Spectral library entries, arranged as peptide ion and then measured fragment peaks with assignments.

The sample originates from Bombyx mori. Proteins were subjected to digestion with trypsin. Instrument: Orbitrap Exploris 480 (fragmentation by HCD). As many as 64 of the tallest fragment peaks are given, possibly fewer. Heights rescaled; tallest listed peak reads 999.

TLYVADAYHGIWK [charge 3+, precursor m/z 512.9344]
157.134 56
158.099 28
159.092 72 imm W
169.134 33
171.113 45
175.119 79
183.150 108
185.128 28
185.165 56
187.072 25
187.145 999 a2
199.144 25
201.124 42
202.087 39
203.122 87
211.144 77
215.140 173 b2
217.137 26
231.116 25
235.145 419
243.135 24
246.182 42
247.108 246
249.160 41
258.109 27 ADA internal
260.198 31
263.139 108
265.119 345
286.140 29 VAD internal
293.113 26
294.183 57
308.171 31 HGI internal
333.193 66 y2
340.188 109
366.719 256
393.250 54
409.216 26
459.261 29 b4-H2O
487.259 117
495.250 46 y8^2
503.299 89 y4
504.294 42
506.261 40
522.296 100
523.288 25
530.766 68 y9^2
542.275 25
558.237 30
580.298 46 y10^2
586.327 35
615.257 71
635.379 116
640.360 81 y5
657.302 47
676.848 55
700.342 35
728.338 97
732.430 286
795.222 26
798.346 30
803.422 50 y6
874.464 77 y7
989.490 92 y8
1060.523 191 y9
ID confidence: secure

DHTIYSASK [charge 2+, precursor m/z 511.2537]
110.072 355 imm H
129.103 603 y1-H2O
130.087 349 y1-NH3
136.076 160 imm Y
143.117 39
147.113 536 y1
166.062 56
169.134 44
175.119 164
180.076 51
187.144 69 TI-CO internal
197.129 43 TI-H2O internal
198.086 38
199.182 56
208.072 60
215.139 86 TI internal
216.135 112 y2-H2O
225.099 303 a2
226.081 39
230.151 45
234.146 317 y2
235.081 104 b2-H2O
236.067 190
248.161 163
249.160 38
253.094 999 b2
255.145 43
272.172 112
305.183 113 y3
319.199 237
336.131 203 b3-H2O
340.125 52
354.142 246 b3
392.215 162 y4
418.269 118
444.734 91 y8-H2O^2
447.221 38
449.217 112 b4-H2O
453.739 99 y8^2
457.247 37
462.232 46
467.226 75 b4
469.757 44
470.252 78
470.744 64
479.784 280
487.163 80
488.145 55
493.241 129
501.753 50
502.249 277 p-H2O^2
517.337 87
519.255 95
555.279 240 y5
630.286 60 b5
668.366 200 y6
681.305 48
699.311 85 b6-H2O
714.404 39
718.361 53
751.404 66 y7-H2O
769.411 398 y7
779.396 54
857.373 37
ID confidence: secure

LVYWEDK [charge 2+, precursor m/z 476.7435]
101.071 81
102.055 198 imm E
110.071 172
112.076 153
120.081 903
129.103 801 y1-H2O
130.066 67
130.087 381 y1-NH3
136.076 768 imm Y
143.118 109
147.113 923 y1
149.118 71
157.134 77
159.092 178 imm W
169.097 53
171.113 73
175.120 167
185.165 999 a2
186.092 114
187.144 91
191.082 176
197.129 114
200.139 107
201.124 276
213.160 215 b2
215.103 160
215.139 173
218.150 701
229.119 172
231.113 679
243.135 98
249.124 596
259.109 105
260.197 304
261.201 408
262.141 347 y2
277.119 91
311.216 100
312.219 148
322.155 195
329.183 346
347.193 240
350.150 218
358.163 208
362.248 116
363.251 268
373.173 306 y3-H2O
373.235 73
391.183 273 y3
412.229 63
431.153 54
458.238 55
458.324 488
460.278 237
569.343 142
575.305 485
576.308 696
577.256 283
674.374 192
675.377 408
726.385 58
740.327 549 y5
822.448 53
839.398 139 y6
ID confidence: secure